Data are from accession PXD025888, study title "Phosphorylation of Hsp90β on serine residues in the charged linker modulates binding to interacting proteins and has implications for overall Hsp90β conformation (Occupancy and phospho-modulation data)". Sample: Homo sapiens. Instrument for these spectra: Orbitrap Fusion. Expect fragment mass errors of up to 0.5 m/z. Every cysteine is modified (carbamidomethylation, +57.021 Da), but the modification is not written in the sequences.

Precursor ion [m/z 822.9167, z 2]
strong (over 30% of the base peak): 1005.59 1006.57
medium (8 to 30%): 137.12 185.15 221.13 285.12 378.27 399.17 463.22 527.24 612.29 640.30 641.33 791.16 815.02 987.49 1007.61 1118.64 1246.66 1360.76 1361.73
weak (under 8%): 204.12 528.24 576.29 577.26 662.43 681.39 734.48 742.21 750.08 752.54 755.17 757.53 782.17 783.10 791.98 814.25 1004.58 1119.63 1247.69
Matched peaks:
185.15,y1
285.12,b2
378.27,y3
399.17,b3
527.24,b4
528.24,b4 M+1
612.29,a5
640.30,b5
641.33,b5 M+1
681.39,y6
987.49,y9-H2O
1005.59,y9
1006.57,y9 M+1
1118.64,y10
1119.63,y10 M+1
1246.66,y11
1247.69,y11 M+1
1360.76,y12
1361.73,y12 M+1
Peptide candidates:
- M[Oxidation]HNQIPQVTSDGK[Label:13C(6)15N(2)]R[Label:13C(6)15N(4)] | 99%
Modifications: oxidation on M1, a heavy SILAC label on K13 and a heavy SILAC label on R14
Chemical formula: C54[13C]12H111N17[15N]6O23S
Calculated mass: 1643.8169 Da
Backbone bonds with an ion: 7 of 13
Protein: ATP-dependent RNA helicase DDX1 (DDX1, Q92499)
Location: 387-400
Protein's organism: Homo sapiens
Precursor neutral mass: 1643.819 Da